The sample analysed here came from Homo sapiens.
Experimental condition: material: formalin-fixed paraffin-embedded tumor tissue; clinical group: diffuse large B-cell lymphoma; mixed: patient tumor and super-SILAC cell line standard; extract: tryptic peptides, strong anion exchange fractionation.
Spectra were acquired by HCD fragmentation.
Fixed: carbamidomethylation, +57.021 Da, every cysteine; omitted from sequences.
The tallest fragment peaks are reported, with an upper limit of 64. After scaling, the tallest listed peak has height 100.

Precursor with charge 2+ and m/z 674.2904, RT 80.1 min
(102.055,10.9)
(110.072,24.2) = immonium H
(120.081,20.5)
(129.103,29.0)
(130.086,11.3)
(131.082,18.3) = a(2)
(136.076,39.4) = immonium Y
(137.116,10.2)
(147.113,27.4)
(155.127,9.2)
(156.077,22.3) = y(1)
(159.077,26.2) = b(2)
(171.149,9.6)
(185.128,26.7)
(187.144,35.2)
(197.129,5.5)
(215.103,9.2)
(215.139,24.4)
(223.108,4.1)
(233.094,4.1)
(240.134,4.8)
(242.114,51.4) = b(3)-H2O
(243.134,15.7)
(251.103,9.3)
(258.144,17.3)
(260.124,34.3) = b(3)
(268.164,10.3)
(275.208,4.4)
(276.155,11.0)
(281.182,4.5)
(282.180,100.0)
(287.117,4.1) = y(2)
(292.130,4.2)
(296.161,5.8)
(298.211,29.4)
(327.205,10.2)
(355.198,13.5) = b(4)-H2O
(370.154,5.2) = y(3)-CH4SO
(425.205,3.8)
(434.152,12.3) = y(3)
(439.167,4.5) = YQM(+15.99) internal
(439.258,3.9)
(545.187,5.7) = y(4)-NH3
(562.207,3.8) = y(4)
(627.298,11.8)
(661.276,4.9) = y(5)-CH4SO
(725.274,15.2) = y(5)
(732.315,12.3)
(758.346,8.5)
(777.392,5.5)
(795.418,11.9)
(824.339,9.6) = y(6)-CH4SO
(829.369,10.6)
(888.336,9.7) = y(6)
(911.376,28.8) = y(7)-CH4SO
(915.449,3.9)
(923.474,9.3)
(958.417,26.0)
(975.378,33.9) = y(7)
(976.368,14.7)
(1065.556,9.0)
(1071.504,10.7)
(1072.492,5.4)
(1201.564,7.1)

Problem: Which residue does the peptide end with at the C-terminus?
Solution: That is histidine (H).

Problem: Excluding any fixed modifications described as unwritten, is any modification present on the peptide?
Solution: Yes, the peptide carries oxidation on M9.

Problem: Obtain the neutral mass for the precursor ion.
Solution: The value is 1346.566 Da, the product of (m/z − 1.00728) and 2.

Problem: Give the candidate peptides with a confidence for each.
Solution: SATISYYQM(+15.99)MH
Est. probability: 90%
Other candidates: SATISYYQMM(+15.99)H (confidence 5%)
Same sequence; the site is what is uncertain.

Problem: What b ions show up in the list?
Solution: b2 and b3.

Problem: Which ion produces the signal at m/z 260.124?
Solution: At m/z 260.124: b(3), corresponding to the first 3 residues (SAT), charge 1+.

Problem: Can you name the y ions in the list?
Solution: y1, y2, y3, y4, y5, y6 and y7.